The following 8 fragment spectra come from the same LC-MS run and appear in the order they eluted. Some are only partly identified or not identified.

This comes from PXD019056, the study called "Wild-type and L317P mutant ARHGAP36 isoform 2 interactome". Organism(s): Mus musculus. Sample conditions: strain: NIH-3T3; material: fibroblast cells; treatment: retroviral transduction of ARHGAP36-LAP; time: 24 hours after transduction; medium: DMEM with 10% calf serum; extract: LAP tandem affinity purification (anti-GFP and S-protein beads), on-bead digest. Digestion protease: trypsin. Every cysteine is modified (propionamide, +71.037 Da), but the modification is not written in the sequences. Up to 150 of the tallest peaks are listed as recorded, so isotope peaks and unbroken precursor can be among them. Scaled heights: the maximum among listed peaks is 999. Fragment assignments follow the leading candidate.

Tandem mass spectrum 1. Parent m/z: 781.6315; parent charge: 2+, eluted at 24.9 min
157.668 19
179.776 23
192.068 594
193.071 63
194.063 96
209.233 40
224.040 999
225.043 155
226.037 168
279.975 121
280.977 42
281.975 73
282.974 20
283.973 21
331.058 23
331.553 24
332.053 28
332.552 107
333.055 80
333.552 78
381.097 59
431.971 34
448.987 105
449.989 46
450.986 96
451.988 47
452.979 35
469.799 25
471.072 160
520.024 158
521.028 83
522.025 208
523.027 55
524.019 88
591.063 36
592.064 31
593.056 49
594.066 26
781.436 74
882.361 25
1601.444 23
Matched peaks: none
Sequence: unidentified

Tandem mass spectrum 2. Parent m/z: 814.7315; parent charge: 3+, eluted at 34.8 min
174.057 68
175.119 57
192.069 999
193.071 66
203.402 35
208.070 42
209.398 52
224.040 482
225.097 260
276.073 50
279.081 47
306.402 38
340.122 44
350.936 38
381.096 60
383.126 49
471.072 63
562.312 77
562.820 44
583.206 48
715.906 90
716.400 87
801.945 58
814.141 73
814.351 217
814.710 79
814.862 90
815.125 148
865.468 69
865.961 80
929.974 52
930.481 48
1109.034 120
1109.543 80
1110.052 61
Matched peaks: none
Sequence: none found

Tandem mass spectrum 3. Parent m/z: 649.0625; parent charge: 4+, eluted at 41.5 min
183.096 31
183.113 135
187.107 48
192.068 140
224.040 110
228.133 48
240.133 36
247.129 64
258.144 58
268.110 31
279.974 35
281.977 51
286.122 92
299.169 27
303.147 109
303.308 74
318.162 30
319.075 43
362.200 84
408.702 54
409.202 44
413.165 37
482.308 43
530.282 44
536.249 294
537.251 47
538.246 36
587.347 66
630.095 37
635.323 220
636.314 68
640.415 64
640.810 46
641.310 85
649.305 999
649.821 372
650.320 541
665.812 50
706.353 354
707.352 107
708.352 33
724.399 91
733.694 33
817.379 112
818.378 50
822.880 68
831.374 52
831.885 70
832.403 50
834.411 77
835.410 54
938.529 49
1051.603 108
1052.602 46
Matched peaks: none
Sequence: unassigned

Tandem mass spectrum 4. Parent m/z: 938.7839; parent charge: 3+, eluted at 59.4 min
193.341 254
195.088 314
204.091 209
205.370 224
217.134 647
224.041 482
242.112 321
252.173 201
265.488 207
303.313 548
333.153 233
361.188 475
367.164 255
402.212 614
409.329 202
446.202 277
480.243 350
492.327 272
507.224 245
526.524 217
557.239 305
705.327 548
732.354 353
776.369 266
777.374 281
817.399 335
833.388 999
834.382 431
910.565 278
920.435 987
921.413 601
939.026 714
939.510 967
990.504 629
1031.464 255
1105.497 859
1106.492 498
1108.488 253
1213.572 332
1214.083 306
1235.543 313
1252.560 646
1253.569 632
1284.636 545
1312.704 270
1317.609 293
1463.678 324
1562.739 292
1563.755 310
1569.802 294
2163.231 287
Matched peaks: none
Sequence: unidentified

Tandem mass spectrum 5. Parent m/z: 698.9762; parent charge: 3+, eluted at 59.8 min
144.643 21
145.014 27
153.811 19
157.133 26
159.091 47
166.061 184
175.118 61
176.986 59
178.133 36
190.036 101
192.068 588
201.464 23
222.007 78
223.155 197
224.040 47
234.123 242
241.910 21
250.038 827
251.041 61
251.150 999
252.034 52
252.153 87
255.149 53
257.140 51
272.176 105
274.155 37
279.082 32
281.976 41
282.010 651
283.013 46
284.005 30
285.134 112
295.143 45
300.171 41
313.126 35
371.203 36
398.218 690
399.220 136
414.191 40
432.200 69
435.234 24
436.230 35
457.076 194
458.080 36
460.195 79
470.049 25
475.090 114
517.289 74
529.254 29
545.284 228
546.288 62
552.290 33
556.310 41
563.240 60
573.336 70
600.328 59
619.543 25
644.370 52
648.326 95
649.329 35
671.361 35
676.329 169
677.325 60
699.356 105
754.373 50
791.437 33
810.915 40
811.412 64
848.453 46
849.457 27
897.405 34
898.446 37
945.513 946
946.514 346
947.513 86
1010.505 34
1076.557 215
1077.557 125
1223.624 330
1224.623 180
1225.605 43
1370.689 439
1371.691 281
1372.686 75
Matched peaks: none
Sequence: not identified

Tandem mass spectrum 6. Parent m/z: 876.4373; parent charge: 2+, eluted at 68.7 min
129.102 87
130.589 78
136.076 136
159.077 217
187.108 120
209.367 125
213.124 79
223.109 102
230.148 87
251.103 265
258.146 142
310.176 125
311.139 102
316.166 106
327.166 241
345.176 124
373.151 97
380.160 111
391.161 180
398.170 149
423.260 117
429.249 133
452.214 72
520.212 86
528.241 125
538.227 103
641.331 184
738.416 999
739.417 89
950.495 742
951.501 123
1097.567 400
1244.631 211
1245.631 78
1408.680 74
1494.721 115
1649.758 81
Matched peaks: none
Sequence: unknown

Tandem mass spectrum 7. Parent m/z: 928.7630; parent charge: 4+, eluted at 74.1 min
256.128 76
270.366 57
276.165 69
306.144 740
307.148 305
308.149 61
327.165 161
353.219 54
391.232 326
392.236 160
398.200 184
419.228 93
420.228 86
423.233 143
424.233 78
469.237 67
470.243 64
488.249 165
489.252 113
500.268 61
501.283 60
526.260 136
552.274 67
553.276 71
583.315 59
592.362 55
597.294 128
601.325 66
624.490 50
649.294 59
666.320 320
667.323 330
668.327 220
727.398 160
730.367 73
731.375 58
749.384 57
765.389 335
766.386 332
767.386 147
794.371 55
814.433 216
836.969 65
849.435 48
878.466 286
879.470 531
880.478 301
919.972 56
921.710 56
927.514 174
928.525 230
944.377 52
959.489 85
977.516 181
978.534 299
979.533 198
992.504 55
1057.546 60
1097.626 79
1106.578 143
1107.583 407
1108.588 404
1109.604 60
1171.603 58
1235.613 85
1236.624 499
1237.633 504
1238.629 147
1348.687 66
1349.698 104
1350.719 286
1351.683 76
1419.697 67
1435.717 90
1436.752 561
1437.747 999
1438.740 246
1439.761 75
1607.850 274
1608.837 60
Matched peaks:
b3 256.128
b4 327.165
b5 398.200
b6 469.237
b7 526.260
b8 597.294
y6 727.398
b11-H2O 794.371
y7 814.433
b21-NH3^2 878.466
y10 1097.626
Sequence: (ac)-AAAAAAGAASGLPGPVAQGLKEALVDTLTGILSPVQEVR (confidence 60%)

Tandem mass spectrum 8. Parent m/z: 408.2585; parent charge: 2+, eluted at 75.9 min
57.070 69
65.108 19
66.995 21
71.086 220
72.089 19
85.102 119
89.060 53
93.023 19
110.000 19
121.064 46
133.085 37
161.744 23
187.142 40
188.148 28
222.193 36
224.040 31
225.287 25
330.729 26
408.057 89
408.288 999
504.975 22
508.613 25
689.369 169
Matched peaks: none
Sequence: unidentified